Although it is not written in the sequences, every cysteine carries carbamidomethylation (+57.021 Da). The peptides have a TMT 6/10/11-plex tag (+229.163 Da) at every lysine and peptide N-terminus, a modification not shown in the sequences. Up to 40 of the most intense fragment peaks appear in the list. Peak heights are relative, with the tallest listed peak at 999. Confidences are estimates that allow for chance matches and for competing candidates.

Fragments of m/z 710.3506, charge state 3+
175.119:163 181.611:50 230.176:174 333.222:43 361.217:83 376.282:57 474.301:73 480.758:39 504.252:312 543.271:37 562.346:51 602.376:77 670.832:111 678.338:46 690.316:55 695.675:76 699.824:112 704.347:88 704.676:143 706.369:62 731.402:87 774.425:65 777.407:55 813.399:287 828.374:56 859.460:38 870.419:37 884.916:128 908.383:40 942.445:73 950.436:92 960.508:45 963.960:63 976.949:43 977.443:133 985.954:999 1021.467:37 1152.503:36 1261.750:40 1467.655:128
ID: unidentified
Precursor neutral mass: 2128.030 Da

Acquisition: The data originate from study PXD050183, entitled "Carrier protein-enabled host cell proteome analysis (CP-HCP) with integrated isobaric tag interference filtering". The biological material was derived from Escherichia coli. Sample details: strain: DH5-alpha; material: cell lysate digest; medium: LB broth. The sample was digested using trypsin. The measurements used Orbitrap Fusion as the mass spectrometer and HCD for fragmentation.